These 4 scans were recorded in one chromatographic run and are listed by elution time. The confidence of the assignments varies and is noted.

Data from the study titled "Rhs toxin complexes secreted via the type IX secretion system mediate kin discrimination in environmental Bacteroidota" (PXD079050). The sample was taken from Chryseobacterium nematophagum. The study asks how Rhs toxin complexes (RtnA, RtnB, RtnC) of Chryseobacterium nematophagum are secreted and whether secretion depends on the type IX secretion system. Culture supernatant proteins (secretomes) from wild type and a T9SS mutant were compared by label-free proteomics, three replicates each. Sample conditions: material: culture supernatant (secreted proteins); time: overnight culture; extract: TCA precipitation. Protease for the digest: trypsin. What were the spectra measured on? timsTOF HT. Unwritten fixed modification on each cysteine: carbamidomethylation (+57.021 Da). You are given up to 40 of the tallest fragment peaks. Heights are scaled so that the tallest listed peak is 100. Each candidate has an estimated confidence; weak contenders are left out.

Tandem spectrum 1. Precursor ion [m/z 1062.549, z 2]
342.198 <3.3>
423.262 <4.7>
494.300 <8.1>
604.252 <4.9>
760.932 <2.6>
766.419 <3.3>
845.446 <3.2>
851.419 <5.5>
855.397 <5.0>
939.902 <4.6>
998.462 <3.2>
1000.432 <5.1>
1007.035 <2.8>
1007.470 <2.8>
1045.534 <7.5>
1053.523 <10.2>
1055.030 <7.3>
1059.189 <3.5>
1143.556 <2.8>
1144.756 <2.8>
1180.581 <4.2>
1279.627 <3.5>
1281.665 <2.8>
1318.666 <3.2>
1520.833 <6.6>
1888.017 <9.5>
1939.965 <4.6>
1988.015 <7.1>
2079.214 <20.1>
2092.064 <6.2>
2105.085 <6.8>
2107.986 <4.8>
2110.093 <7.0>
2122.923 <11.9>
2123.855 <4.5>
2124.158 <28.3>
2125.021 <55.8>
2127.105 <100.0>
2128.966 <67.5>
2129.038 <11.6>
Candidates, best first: {"SSSNIDKLVGEIN(deam)ASNAYIK": "tentative, 45%", "SSSNIDKLVGEINASN(deam)AYIK": "speculative, 5%"}
The site of the modification is ambiguous.
Labelled peaks under the best match: 1053.523 [p-H2O++], 494.300 [y4], 1520.833 [y14], 851.419 [b17++], 604.252 [b6], 423.262 [y3], 1180.581 [y11], 766.419 [y7], 845.446 [b8], 760.932 [y14++]

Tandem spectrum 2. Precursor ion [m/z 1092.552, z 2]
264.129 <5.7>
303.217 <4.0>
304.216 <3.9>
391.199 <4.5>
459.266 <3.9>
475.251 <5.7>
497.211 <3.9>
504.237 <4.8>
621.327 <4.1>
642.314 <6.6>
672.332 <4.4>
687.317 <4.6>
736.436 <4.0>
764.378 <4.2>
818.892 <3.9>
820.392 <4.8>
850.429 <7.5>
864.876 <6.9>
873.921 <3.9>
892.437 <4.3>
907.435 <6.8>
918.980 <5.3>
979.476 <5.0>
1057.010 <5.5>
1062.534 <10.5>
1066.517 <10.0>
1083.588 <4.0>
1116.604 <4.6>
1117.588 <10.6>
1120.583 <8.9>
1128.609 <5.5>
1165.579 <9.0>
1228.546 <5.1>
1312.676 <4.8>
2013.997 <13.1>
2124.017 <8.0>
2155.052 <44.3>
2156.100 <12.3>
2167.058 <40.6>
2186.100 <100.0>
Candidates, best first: {"GILGYTEDAVVSQ(deam)DFIGDKR": "fair, 65%"}
Labelled peaks: 2013.997 [y18], 1066.517 [y9], 1165.579 [y10], 850.429 [y7], 979.476 [y8], 303.217 [y2]

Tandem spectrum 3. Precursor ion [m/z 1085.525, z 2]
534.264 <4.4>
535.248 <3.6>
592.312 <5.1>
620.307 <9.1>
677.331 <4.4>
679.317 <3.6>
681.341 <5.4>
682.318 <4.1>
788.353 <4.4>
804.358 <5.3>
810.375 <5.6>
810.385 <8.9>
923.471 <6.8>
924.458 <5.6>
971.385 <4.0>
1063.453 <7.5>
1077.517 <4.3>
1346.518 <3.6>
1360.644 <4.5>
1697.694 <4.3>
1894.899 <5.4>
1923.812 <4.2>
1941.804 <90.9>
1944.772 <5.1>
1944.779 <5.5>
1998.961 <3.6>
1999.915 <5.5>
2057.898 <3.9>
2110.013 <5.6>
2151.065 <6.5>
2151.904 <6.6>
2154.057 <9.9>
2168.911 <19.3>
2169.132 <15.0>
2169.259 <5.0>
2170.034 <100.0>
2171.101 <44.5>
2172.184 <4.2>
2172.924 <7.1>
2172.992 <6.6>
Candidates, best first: {"VAMQDATAQM(ox)ALLQFMQ(deam)AGK": "speculative, 35%", "VAMQDATAQM(ox)ALLQ(deam)FMQAGK": "speculative, 25%"}
The site of the modification is ambiguous.
Labelled peaks under the best match: 810.385 [y7], 1063.453 [b10], 923.471 [y8], 1999.915 [y18], 1360.644 [b13], 788.353 [b8], 682.318 [y6], 535.248 [y5]

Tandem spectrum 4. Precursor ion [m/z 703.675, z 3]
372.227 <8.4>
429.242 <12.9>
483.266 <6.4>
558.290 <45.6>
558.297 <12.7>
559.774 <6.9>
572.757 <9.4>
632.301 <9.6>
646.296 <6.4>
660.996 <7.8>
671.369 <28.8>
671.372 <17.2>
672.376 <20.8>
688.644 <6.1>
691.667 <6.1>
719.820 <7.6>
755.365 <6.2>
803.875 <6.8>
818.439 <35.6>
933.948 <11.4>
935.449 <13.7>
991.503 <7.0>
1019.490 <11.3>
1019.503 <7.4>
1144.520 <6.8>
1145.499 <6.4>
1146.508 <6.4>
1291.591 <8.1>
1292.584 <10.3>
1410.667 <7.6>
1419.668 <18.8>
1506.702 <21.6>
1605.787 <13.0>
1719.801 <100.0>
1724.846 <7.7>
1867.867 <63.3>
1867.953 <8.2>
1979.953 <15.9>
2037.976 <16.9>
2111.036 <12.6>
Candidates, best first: {"AGLFDVSHMGQ(deam)FFIEGPGAK": "good, 90%"}
Modified residues: deamidation on Q11
Organism: Chryseobacterium nematophagum
Residues the ladder does not order: G2-L3, F4-D5, H8-Q11, P17-K20
Labelled peaks: 1719.801 [b16-H2O], 1867.867 [y17], 558.290 [y6], 818.439 [y8], 1506.702 [y14], 1419.668 [y13], 671.372 [y7], 2037.976 [y19], 1605.787 [y15], 429.242 [y5], 1019.490 [y19++], 1292.584 [b12 isotope], 572.757 [b11++], 372.227 [y4], 1291.591 [b12], 719.820 [b13++], 1144.520 [b11], 483.266 [y9++], 646.296 [b12++]